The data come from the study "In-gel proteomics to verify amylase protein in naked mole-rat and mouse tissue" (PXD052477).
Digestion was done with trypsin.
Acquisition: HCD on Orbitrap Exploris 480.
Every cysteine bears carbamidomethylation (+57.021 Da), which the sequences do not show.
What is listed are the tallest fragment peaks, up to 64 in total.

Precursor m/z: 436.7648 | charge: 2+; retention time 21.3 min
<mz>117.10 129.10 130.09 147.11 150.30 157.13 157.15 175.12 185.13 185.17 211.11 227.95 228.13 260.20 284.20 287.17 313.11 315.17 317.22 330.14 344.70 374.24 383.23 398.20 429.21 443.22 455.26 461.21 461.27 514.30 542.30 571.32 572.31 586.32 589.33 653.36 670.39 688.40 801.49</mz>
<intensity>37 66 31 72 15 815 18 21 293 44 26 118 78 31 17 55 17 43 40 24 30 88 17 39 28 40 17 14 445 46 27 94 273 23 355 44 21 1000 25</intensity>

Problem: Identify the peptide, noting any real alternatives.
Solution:
- AIVQSGGIK 0.99

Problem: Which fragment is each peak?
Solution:
- y1 +K, 147.11
- y2 +I, 260.20
- y3 +G, 317.22
- y4 +G, 374.24
- y5 +S, 461.27
- y6 +Q, 589.33
- y7 +V, 688.40
- y7^2, 344.70
- y8 +I, 801.49
- b2 +AI, 185.13
- b3 +V, 284.20
- y1-H2O, 129.10
- y1-NH3, 130.09
- y6-H2O, 571.32
- y6-NH3, 572.31
- y7-H2O, 670.39
- a2, 157.13
- internal VQ, 228.13
- internal VQS, 315.17
- internal QSGG, 330.14

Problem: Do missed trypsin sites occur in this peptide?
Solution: No missed sites.

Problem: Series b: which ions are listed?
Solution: b2 and b3.

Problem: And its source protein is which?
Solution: Rap1 GTPase-GDP dissociation stimulator 1 (Rap1gds1, A0AAX6PBJ7, Heterocephalus glaber), residues 485 to 493 (other genes whose proteins hold it: 1).